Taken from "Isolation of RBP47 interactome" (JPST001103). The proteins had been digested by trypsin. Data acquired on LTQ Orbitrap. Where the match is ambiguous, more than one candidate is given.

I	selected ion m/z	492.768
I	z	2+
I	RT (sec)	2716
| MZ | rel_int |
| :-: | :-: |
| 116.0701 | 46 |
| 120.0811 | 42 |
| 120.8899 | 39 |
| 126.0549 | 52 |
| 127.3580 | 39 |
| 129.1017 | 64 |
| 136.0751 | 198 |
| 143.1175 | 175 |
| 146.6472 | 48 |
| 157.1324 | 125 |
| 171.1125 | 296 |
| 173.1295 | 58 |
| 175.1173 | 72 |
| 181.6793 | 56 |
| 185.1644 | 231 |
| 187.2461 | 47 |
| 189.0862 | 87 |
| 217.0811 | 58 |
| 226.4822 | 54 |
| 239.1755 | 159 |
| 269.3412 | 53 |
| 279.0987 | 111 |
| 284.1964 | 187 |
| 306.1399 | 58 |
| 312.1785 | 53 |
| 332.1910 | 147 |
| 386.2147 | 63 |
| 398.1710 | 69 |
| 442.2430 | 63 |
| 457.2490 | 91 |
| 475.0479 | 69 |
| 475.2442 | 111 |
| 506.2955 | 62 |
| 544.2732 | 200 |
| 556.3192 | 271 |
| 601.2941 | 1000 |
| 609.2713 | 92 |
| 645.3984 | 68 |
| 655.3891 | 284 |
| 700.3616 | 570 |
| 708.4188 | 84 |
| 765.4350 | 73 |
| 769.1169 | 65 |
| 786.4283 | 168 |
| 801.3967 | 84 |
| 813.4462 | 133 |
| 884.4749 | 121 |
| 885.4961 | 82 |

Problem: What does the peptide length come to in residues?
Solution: Residues: 9.

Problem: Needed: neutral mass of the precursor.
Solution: First m/z − 1.00728, then × 2: 983.521 Da.

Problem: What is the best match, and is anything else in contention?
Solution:
  TPMVVANPR | high

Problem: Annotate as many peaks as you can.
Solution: [(171.1125, "a2+"), (175.1173, "y1+"), (386.2147, "y3+"), (442.2430, "y8++"), (457.2490, "y4+"), (556.3192, "y5+"), (655.3891, "y6+"), (786.4283, "y7+")]